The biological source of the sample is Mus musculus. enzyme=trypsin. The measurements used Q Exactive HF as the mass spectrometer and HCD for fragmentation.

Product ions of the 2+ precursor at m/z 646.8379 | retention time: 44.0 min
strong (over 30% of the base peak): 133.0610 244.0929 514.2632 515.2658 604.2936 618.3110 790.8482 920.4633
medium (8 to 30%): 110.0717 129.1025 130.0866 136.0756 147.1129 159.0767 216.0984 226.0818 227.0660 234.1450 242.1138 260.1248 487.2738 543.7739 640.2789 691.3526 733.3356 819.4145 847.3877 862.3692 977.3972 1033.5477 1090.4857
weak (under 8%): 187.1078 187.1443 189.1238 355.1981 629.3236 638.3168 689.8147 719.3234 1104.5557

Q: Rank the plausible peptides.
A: {"TGTLTQNRMTVA": 0.99}

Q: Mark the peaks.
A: 920.4633 y8 | 260.1248 b3 | 819.4145 y7 | 1033.5477 y9 | 691.3526 y6 | 242.1138 b3-18 | 543.7739 b10-18^2+ | 159.0767 b2 | 1104.5557 b10 | 638.3168 prec-17^2+ | 355.1981 b4-18 | 189.1238 y2

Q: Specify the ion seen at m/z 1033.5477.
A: The signal at m/z 1033.5477 is annotated y9: the last 9 residues (LTQNRMTVA), charge 1+.